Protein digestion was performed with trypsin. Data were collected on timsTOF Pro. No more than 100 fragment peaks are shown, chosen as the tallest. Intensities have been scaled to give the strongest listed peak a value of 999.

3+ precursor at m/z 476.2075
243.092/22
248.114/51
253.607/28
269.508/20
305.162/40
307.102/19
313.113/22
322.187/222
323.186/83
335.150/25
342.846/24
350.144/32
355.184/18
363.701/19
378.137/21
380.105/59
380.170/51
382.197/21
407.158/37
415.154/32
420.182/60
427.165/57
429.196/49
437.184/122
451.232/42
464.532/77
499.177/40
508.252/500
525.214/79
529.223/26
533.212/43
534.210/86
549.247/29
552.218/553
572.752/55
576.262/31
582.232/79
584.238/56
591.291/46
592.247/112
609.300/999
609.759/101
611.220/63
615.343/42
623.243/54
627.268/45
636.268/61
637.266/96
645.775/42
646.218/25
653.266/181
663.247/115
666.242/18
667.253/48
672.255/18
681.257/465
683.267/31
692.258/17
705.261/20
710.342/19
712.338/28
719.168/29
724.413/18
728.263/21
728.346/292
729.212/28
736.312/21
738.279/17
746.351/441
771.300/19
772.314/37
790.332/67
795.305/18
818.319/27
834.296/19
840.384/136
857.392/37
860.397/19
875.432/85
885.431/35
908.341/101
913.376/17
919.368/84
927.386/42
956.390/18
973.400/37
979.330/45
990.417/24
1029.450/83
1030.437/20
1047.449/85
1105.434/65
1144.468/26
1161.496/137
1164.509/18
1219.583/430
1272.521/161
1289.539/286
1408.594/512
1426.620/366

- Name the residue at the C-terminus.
  Arginine (R).

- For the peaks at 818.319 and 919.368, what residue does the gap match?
  Subtraction gives 101.049, which matches the residue mass of threonine (T) (101.048).

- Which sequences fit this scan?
    HAGNGDEHTGEFR, 0.99

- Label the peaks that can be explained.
  609.300 (y5) | 552.218 (b6) | 508.252 (y4) | 681.257 (b7) | 746.351 (y6) | 1426.620 (precursor) | 728.346 (y6-18) | 1289.539 (y12) | 322.187 (y2) | 653.266 (a7) | 1272.521 (y12-17) | 1161.496 (y10) | 437.184 (b5) | 663.247 (b7-18) | 609.759 (y11^2) | 534.210 (b6-18) | 1047.449 (y9) | 919.368 (b9) | 1029.450 (y9-18) | 1105.434 (b11) | 636.268 (y12-18^2) | 380.170 (b4) | 248.114 (b3-18) | 429.196 (y7-18^2) | 591.291 (y5-18) | 451.232 (y3) | 305.162 (y2-17) | 973.400 (y8-17) | 857.392 (y7-18) | 818.319 (b8) | 1144.468 (y10-17) | 990.417 (y8) | 1030.437 (y9-17)

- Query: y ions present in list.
  y2, y3, y4, y5, y6, y8, y9, y10, y11 and y12.

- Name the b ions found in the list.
  b4, b5, b6, b7, b8, b9 and b11.